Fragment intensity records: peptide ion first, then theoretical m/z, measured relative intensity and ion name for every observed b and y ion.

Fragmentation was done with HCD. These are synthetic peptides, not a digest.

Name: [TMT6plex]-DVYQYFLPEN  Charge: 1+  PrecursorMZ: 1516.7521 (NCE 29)
345.197 (6.0) b1
359.156 (8.0) y3
444.266 (11.0) b2
472.240 (2.0) y4
607.329 (14.0) b3
735.387 (32.0) b4
898.451 (45.0) b5
1045.519 (88.0) b6
1158.603 (100.0) b7
1384.699 (5.0) b9

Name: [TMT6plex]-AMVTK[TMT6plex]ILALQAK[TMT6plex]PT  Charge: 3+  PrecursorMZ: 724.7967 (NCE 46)
217.118 (42.0) y2
301.207 (93.0) b1
432.248 (98.0) b2
495.315 (100.0) b5++
531.316 (67.0) b3
551.857 (72.0) b6++
574.376 (13.0) y3
608.399 (86.0) b7++
632.364 (33.0) b4
643.917 (83.0) b8++
645.413 (20.0) y4
700.459 (26.0) b9++
764.488 (21.0) b10++
773.472 (10.0) y5
800.007 (6.0) b11++
886.556 (10.0) y6
957.593 (7.0) y7
989.622 (20.0) b5
1070.677 (7.0) y8
1102.706 (14.0) b6
1215.790 (12.0) b7
1286.827 (12.0) b8
1399.911 (3.0) b9

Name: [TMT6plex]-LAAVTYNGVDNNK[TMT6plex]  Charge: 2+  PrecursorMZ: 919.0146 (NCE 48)
343.254 (84.0) b1
376.276 (16.0) y1
414.291 (100.0) b2
485.328 (78.0) b3
490.319 (7.0) y2
584.397 (20.0) b4
604.362 (9.0) y3
685.445 (8.0) b5
719.389 (2.0) y4
875.478 (2.0) y6
962.551 (1.0) b7

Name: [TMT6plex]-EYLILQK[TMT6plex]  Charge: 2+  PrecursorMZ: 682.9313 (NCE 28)
359.213 (74.0) b1
376.276 (59.0) y1
504.334 (63.0) y2
522.276 (48.0) b2
617.418 (100.0) y3
635.360 (79.0) b3
730.502 (63.0) y4
748.444 (80.0) b4
843.586 (24.0) y5
861.528 (37.0) b5
989.587 (15.0) b6
1006.650 (34.0) y6

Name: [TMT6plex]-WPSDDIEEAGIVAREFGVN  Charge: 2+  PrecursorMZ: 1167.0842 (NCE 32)
133.061 (1.0) y1
416.250 (100.0) b1
513.302 (1.0) b2
600.334 (2.0) b3
715.361 (23.0) b4
721.363 (2.0) y6
792.400 (3.0) y7
830.388 (22.0) b5
884.957 (3.0) b14++
891.468 (3.0) y8
943.472 (3.0) b6
949.478 (3.0) b15++
959.463 (4.0) y18++
1023.013 (3.0) b16++
1051.523 (4.0) b17++
1061.574 (3.0) y10
1072.515 (5.0) b7
1101.057 (12.0) b18++
1132.611 (7.0) y11
1201.557 (4.0) b8
1261.654 (4.0) y12
1272.595 (2.0) b9
1329.616 (1.0) b10
1390.696 (2.0) y13
1442.700 (1.0) b11
1503.780 (3.0) y14
1618.807 (2.0) y15
1917.919 (2.0) y18

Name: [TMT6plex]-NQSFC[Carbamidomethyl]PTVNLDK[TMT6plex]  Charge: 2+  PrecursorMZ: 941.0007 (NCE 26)
344.213 (14.0) b1
376.276 (100.0) y1
472.272 (16.0) b2
491.303 (15.0) y2
559.304 (16.0) b3
604.387 (7.0) y3
706.372 (20.0) b4
718.430 (23.0) y4
817.498 (7.0) y5
866.403 (38.0) b5
1015.599 (41.0) y7
1064.503 (8.0) b7
1163.572 (14.0) b8
1175.629 (18.0) y8
1277.615 (5.0) b9
1322.698 (8.0) y9
1390.699 (7.0) b10
1409.730 (15.0) y10
1505.726 (41.0) b11
1537.788 (4.0) y11